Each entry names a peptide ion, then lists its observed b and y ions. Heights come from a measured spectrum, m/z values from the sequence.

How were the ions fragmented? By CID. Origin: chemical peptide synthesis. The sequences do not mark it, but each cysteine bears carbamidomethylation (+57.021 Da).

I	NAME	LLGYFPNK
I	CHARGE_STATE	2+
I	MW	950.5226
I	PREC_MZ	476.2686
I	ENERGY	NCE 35
Product m/z    int            Ion
227.175        290            b2
284.197        30             b3
358.208        40             y3
419.727        80             y7 2+
447.260        40             b4
505.277        90             y4
594.329        50             b5
668.340        40             y5
725.362        1000           y6
805.424        10             b7
838.446        50             y7

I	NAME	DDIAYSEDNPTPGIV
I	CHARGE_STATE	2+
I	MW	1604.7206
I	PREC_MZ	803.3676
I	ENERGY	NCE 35
Product m/z    int            Ion
344.145        111            b3
385.245        333            y4
415.182        238            b4
486.292        222            y5
578.246        635            b5
583.345        190            y6
665.278        159            b6
697.388        175            y7
794.320        397            b7
812.415        32             y8
909.347        159            b8
941.457        206            y9
1023.390       175            b9
1028.490       1000           y10
1120.443       32             b10
1191.553       238            y11
1221.491       444            b11
1262.590       111            y12
1375.674       79             y13

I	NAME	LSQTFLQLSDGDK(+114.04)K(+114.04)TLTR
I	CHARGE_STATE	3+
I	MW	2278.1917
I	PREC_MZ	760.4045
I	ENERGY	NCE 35
Product m/z    int            Ion
276.167        20             y2
329.182        20             b3
389.251        40             y3
430.230        60             b4
487.791        140            y6 2+
490.298        80             y4
545.304        30             y7 2+
573.815        340            y8 2+
577.298        70             b5
631.328        100            y9 2+
674.844        390            y10 2+
690.382        50             b6
731.386        370            y11 2+
732.436        180            y5
795.416        170            y12 2+
818.441        40             b7
851.958        470            y13 2+
895.458        40             b14 2+
925.492        320            y14 2+
931.525        50             b8
945.981        20             b15 2+
974.574        90             y6
976.016        1000           y15 2+
1002.523       30             b16 2+
1018.557       30             b9
1040.045       350            y16 2+
1053.047       20             b17 2+
1083.561       100            y17 2+
1089.601       50             y7
1133.584       20             b10
1146.623       30             y8
1261.650       10             y9
1305.632       10             b12
1348.682       20             y10
1461.766       10             y11

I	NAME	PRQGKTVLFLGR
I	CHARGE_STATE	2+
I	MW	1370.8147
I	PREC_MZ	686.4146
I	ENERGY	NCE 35
Product m/z    int            Ion
232.140        38             y2
254.161        404            b2
334.696        38             b6 2+
345.224        96             y3
382.220        135            b3
384.230        58             b7 2+
403.250        19             y7 2+
439.241        96             b4
440.772        115            b8 2+
467.298        38             y8 2+
492.293        250            y4
495.808        38             y9 2+
514.306        173            b9 2+
559.838        77             y10 2+
567.336        173            b5
570.848        539            b10 2+
599.359        96             b11 2+
605.377        231            y5
637.888        365            y11 2+
668.384        942            b6
704.445        231            y6
767.452        154            b7
805.493        500            y7
880.536        327            b8
933.588        135            y8
990.609        500            y9
1027.605       269            b9
1118.668       1000           y10
1140.689       115            b10
1197.710       577            b11

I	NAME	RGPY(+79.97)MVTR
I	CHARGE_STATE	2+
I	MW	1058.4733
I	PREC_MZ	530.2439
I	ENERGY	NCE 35
Product m/z    int            Ion
175.119        230            y1
214.130        310            b2
276.167        210            y2
277.610        20             b4 2+
311.183        10             b3
343.130        10             b5 2+
375.235        70             y3
392.664        10             b6 2+
423.683        250            y6 2+
443.188        120            b7 2+
452.193        140            y7 2+
506.276        150            y4
554.212        80             b4
685.253        200            b5
749.305        50             y5
784.321        580            b6
846.358        1000           y6
885.369        220            b7
903.379        700            y7

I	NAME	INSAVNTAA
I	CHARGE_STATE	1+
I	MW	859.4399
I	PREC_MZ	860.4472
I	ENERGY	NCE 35
Product m/z    int            Ion
315.166        16             b3
376.183        32             y4
386.203        16             b4
475.251        48             y5
485.272        161            b5
546.288        32             y6
599.315        145            b6
633.320        97             y7
700.362        355            b7
771.400        1000           b8

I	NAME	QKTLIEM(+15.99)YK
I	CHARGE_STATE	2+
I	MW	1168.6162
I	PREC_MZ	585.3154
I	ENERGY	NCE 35
Product m/z    int            Ion
257.161        100            b2
292.692        20             b5 2+
310.176        90             y2
357.213        10             b6 2+
358.208        40             b3
406.715        20             y6 2+
430.731        20             b7 2+
457.212        210            y3
471.293        180            b4
512.263        370            b8 2+
521.286        100            y8 2+
699.338        290            y5
713.419        110            b6
812.422        190            y6
860.455        70             b7
913.470        890            y7
1023.518       220            b8
1041.565       1000           y8

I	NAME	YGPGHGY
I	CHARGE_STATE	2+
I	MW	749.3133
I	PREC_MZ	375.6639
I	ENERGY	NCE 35
Product m/z    int            Ion
182.081        60             y1
221.092        540            b2
239.103        60             y2
256.616        10             b5 2+
265.622        880            y5 2+
285.127        10             b6 2+
294.132        60             y6 2+
318.145        20             b3
433.183        50             y4
512.225        110            b5
530.236        1000           y5
569.247        50             b6
587.257        390            y6

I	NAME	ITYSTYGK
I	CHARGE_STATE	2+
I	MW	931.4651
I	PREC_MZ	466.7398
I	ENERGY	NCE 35
Product m/z    int            Ion
204.134        10             y2
215.139        350            b2
359.674        110            y6 2+
367.198        30             y3
410.198        50             y7 2+
555.277        120            y5
718.341        1000           y6
819.388        140            y7

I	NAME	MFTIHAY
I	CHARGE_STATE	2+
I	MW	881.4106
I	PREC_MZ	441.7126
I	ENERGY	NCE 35
Product m/z    int            Ion
182.081        70             y1
252.134        70             y4 2+
253.118        35             y2
279.116        333            b2
351.176        35             b6 2+
380.164        53             b3
390.177        53             y3
503.261        88             y4
604.309        1000           y5
630.307        35             b5
701.344        53             b6
751.377        333            y6